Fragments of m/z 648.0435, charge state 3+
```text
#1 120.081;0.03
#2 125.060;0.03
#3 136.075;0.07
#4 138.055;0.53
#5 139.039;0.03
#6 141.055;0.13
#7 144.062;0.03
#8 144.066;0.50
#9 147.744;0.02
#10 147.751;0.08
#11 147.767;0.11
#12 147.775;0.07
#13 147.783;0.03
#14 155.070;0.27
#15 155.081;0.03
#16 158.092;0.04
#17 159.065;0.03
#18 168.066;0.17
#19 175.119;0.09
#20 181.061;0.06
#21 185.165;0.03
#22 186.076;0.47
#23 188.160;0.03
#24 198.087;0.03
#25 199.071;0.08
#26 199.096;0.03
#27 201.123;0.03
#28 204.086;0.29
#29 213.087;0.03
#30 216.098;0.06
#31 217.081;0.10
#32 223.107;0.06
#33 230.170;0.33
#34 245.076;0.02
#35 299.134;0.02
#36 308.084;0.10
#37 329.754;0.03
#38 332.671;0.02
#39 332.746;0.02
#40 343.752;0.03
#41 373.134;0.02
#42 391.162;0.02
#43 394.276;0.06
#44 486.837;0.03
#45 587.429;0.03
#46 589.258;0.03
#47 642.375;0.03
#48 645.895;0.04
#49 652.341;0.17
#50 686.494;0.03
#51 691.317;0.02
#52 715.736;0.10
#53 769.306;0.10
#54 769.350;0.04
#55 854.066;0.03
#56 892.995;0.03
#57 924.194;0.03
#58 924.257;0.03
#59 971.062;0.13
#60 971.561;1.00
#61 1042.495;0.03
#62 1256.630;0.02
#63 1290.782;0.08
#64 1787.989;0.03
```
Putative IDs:
1. [TMT6plex]-K[TMT6plex]VTIAGFDLNSYR (90%)
Calculated mass: 1941.1089 Da
Backbone bonds with an ion: 6 of 12
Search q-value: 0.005
Protein: Protein-tyrosine sulfotransferase 1 (TPST1, O60507)
Observed mass: 1941.109 Da
Peak annotations: 120.081 imm. F, 136.075 imm. Y, 158.092 y1-17, 175.119 y1, 230.170 cleaved tag, 343.752 b2^2, 394.276 b3^2, 587.429 b1, 645.895 b8^2, 652.341 y5, 686.494 b2, 971.561 parent^2, 1042.495 y9, 1256.630 y11, 1290.782 b8

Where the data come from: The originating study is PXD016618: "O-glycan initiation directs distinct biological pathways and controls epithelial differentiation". Species of origin: Homo sapiens. Experimental condition: run type: fraction series; strain: HaCaT; material: keratinocyte cell line; extract: Jacalin lectin enriched desialylated O-glycopeptides; method: TMT10plex, Orbitrap Fusion, HCD/ETD; mixed conditions: wild type, GALNT1 knockout, GALNT2 knockout, GALNT3 knockout (three clones each); fraction: high pH fraction 8. Digestion of the proteins employed trypsin.